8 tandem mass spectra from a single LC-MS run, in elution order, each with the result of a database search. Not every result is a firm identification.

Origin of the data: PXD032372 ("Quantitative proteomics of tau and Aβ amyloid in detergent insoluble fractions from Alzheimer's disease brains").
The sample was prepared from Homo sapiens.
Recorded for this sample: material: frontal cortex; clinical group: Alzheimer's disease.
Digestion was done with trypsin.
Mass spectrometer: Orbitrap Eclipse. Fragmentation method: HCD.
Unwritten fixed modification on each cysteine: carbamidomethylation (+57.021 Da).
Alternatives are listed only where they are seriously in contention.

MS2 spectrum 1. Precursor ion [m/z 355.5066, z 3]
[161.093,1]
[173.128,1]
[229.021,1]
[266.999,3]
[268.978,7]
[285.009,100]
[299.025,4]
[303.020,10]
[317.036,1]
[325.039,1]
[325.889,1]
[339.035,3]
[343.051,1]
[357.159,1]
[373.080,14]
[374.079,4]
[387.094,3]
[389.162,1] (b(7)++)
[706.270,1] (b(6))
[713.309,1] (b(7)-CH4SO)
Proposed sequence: KM(+15.99)ADEDALR
Match confidence: 0.90
Not ruled out: none found
Precursor mass error: +1.1 ppm
Bond coverage: 2 of 8

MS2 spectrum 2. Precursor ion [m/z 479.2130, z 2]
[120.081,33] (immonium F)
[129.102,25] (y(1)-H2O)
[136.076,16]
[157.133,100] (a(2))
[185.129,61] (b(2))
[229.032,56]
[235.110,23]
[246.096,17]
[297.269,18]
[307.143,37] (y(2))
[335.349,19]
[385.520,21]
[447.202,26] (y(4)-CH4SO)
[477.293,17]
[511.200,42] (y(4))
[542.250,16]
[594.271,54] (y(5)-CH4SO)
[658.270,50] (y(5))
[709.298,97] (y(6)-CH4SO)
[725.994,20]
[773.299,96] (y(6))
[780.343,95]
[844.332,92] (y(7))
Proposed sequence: IADFGM(+15.99)CK
Match confidence: 0.75
Not ruled out: LADFGM(+15.99)CK - 0.25

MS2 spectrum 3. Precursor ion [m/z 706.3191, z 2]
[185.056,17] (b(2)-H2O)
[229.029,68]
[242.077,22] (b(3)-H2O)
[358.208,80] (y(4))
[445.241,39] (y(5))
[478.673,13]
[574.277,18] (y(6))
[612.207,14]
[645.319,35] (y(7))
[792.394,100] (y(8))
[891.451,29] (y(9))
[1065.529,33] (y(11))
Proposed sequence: DSGSSSVFAESPGGK
Match confidence: 0.99
Not ruled out: none found
Precursor mass error: -1.9 ppm
Bond coverage: 7 of 14

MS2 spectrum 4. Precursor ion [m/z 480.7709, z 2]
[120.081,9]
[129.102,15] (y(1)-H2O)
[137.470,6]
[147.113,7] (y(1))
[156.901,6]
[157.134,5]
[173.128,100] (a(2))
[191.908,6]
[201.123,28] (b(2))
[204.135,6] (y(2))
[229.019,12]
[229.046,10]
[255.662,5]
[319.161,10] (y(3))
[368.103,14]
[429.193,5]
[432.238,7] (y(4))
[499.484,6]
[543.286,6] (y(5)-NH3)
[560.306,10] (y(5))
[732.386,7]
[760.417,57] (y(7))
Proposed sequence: TVSLQIDGK
Match confidence: 0.99
Not ruled out: none found
Precursor mass error: -1.6 ppm
Bond coverage: 6 of 8

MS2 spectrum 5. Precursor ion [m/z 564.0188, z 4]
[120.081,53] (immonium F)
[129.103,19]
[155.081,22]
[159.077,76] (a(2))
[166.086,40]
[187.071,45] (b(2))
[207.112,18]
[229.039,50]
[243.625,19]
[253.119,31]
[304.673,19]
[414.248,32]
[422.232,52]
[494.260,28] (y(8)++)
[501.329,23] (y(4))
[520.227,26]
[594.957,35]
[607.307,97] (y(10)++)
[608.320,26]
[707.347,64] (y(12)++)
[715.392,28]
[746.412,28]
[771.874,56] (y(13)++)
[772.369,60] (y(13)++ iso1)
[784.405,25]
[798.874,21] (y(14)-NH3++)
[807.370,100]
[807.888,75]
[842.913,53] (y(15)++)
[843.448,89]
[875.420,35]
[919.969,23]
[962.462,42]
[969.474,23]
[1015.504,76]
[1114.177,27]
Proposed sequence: DALDGPAAEAEPEHSFDGLRR
Match confidence: 0.90
Not ruled out: none found
Precursor mass error: +0.1 ppm
Bond coverage: 7 of 20

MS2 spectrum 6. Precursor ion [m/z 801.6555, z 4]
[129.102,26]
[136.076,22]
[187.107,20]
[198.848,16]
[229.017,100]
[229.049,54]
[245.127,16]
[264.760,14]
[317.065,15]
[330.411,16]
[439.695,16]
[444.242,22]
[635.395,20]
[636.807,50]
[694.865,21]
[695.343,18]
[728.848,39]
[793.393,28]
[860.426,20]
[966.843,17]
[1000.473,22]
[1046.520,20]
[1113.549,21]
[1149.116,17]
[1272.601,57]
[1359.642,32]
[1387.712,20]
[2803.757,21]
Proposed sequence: none found

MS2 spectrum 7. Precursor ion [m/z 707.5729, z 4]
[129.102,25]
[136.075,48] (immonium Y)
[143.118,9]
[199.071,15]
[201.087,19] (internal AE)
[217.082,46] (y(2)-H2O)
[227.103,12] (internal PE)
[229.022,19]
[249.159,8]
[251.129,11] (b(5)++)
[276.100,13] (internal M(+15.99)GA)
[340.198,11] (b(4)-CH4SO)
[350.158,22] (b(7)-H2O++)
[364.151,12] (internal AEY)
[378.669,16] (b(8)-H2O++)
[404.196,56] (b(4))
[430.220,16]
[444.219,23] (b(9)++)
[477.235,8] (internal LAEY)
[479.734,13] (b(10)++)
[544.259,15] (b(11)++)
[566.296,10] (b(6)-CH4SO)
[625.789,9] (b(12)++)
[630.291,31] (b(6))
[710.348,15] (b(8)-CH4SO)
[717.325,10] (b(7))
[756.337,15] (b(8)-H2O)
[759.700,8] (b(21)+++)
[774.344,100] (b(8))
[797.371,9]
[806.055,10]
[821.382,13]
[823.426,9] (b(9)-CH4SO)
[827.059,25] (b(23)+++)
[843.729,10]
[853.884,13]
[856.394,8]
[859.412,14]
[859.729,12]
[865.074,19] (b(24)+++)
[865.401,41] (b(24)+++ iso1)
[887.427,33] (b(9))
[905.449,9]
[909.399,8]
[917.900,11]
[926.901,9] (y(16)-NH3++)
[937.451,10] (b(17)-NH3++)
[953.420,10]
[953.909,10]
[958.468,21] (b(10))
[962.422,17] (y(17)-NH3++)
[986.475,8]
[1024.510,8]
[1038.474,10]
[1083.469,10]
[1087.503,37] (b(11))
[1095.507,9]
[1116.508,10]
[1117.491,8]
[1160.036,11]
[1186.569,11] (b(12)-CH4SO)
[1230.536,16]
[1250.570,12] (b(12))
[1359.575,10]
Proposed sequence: KM(+15.99)GAPESGLAEYLFDKHTLGDSDNES
Match confidence: 0.90
Not ruled out: none found
Precursor mass error: -1.0 ppm
Bond coverage: 12 of 25

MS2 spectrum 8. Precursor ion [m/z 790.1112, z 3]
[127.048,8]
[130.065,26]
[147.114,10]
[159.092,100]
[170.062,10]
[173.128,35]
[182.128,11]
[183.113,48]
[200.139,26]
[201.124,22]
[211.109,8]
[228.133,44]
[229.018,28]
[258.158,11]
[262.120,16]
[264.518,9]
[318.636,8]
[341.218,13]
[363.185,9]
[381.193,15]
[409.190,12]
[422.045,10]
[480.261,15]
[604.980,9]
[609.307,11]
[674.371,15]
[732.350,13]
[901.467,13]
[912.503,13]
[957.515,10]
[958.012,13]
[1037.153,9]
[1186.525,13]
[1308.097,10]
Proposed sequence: no confident match